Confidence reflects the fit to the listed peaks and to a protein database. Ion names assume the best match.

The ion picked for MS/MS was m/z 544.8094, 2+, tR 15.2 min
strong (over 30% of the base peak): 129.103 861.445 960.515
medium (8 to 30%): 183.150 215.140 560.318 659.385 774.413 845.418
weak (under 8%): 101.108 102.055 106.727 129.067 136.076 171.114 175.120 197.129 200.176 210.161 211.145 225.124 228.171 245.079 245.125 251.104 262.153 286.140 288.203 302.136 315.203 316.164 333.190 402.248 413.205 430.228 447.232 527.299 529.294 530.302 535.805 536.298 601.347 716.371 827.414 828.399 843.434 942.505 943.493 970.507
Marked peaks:
175.12: y1
262.15: y2
333.19: y3
447.23: y4
560.32: y5
659.39: y6
774.41: y7
861.45: y8
960.52: y9
228.17: b2
315.20: b3
430.23: b4
529.29: b5
245.13: y2-NH3
316.16: y3-NH3
843.43: y8-H2O
942.51: y9-H2O
943.49: y9-NH3
210.16: b2-H2O
211.15: b2-NH3
413.21: b4-NH3
101.11: a1
200.18: a2
535.81: parent-H2O++
536.30: parent-NH3++
302.14: internal VSD
Ranked matches: {"KVSDVLNASR": 0.99}
Mods: none | Formula: C45H81N15O16 | Explained intensity: 62% | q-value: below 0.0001 | Protein match: ATP synthase subunit 4, mitochondrial (ATP4, P05626) | Organism: Saccharomyces cerevisiae | Neutral mass: 1087.604 Da | Order not fixed by the main ion series: none
Apparently also in the isolation window: EIEDAQNIR (2+), giving y2 288.20, y3 402.25, y5 601.35, y6 716.37, y7 845.42

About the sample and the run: Source organism: Saccharomyces cerevisiae. Experimental condition: material: mitochondria; genotype: wild type; method: Orbitrap Exploris 480, DDA positive mode. The enzyme used for digestion was trypsin. The technique used to fragment the peptides was HCD.